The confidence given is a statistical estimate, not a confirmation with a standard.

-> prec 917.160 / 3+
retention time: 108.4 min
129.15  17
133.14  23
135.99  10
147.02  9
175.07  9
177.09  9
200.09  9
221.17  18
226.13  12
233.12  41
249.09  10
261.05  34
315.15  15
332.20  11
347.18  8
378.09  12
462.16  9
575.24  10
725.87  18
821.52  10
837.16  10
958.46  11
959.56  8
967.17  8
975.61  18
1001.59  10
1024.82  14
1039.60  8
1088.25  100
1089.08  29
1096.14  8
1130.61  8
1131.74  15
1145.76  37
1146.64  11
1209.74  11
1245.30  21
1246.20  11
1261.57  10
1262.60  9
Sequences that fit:
* LFAQDPQLYADIIMSSERNLALIK (confidence 99%)
Molecular formula: C124H201N31O37S | Calculated monoisotopic mass: 2748.4520 Da | Matched intensity: 56% | Precursor neutral mass: 2748.458 Da
Interpreted peaks: 1088.25 y19++, 233.12 a2, 1145.76 y20++, 261.05 b2, 1245.30 y22++, 975.61 y17++, 725.87 y19+++, 129.15 y1-H2O, 1209.74 y21++, 332.20 b3, 1261.57 y11, 575.24 b5, 135.99 immonium Y, 147.02 y1, 1039.60 y18++, 1130.61 y10

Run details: The protein sample was treated with trypsin for digestion. How were the spectra acquired? On Orbitrap Fusion, using HCD. Fragments were measured at unit resolution, so match them within 0.5 m/z.